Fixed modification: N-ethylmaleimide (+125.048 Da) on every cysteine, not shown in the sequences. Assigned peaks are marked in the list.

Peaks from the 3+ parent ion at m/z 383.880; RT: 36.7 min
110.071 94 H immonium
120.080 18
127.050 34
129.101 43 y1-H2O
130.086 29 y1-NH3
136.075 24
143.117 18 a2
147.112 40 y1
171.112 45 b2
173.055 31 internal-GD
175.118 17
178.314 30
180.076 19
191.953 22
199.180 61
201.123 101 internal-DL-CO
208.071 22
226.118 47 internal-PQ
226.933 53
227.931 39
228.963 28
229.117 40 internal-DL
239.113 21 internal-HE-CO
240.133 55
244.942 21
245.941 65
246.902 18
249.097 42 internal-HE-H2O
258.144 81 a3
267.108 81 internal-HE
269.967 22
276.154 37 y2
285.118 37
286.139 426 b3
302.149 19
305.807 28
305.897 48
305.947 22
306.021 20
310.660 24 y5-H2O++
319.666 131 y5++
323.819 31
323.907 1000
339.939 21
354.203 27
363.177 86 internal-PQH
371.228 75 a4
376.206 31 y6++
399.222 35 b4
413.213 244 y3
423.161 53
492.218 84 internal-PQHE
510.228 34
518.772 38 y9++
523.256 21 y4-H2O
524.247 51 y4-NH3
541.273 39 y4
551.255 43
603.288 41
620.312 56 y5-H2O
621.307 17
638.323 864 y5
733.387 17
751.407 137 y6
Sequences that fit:
1. IGDLLPQHEK, high
Modifications: none; Calculated mass: 1148.6190 Da; Explained intensity: 61%; Cleavages seen: 9 of 9; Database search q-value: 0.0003; Stretches of unproven order: none

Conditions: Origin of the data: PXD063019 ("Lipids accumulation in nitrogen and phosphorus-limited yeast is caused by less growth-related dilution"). The study's record names Yarrowia lipolytica and Rhodotorula toruloides. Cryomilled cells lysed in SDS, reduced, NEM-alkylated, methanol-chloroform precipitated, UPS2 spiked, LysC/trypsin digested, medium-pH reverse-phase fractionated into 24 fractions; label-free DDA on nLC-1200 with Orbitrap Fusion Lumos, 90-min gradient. Sample conditions: strain: IFO0880; material: cells; method: label-free data-dependent acquisition, Orbitrap Fusion Lumos. Protein cleavage by trypsin. Tandem mass spectra were obtained by HCD.